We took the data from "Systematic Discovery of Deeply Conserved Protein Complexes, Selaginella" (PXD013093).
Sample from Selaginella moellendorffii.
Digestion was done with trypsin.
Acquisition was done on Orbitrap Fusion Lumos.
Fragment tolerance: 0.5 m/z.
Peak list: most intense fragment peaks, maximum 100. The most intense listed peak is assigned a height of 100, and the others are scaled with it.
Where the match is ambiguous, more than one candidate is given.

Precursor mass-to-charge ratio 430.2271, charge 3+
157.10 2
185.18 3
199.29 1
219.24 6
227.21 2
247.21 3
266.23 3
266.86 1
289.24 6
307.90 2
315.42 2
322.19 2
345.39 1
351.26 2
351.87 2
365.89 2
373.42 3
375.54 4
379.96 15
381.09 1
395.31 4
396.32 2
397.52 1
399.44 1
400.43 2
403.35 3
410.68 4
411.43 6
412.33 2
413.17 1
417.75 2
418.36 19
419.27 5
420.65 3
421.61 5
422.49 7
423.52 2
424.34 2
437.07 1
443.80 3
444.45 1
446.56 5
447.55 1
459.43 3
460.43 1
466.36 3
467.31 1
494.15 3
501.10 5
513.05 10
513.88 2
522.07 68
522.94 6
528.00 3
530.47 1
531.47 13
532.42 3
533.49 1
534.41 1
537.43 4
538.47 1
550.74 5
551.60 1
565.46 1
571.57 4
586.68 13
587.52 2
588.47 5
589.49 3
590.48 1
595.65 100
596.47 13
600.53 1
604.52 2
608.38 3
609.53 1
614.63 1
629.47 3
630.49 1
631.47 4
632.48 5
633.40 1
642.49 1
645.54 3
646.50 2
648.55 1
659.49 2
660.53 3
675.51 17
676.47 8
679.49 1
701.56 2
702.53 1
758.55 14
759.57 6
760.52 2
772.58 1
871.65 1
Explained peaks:
595.65	y9^2
522.07	y8^2
418.36	y3
379.96	b6^2
758.55	b6
531.47	y4
586.68	y9-H2O^2
513.05	y8-H2O^2
759.57	b6+i
219.24	a2
289.24	y2
419.27	y3+i
395.31	y6^2
629.47	b5
247.21	b2
660.53	y5
532.42	y4+i
403.35	b3
443.80	y7^2
315.42	b5^2
630.49	b5+i
Leading candidate: VFRPEELENR 0.99
PTMs: none
Mass error: +1.8 ppm
Cleavages seen: 8 of 9
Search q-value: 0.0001
Measured neutral mass: 1287.659 Da